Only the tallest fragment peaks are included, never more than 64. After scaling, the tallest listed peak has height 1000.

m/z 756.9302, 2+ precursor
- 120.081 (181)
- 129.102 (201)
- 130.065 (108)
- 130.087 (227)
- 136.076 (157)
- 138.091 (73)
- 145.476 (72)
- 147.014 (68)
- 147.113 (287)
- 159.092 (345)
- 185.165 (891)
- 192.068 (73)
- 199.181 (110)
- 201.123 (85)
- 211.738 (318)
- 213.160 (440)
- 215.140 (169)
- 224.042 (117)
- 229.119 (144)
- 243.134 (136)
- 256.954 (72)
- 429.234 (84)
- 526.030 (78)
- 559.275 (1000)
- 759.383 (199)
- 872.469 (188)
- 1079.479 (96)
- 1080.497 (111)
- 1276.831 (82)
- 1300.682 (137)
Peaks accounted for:
mz,ion
559.275,y5
185.165,a2
213.160,b2
147.113,y1
130.087,y1-17
129.102,y1-18
759.383,y7
872.469,y8
229.119,internal-LD
1300.682,y12
201.123,y2-17
429.234,internal-LDTV
Peptide candidates:
1. VILDTVLSIPEDAK	0.90
Precursor error: +0.8 ppm; Intensity explained: 62%; Taxon: Bacillus subtilis; Order taken from the database: V1-I2, L3-V6, S8-I9, P10-A13

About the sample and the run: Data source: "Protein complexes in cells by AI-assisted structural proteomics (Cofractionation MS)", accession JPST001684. The sample was taken from Bacillus subtilis subsp. subtilis str. 168. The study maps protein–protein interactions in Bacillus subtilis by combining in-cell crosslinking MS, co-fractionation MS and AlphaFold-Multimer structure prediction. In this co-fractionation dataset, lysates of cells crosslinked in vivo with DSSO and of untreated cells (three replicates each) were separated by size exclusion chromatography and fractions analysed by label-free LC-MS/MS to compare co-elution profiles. Experimental condition: strain: 168. Digested with trypsin. Source instrument: Q Exactive.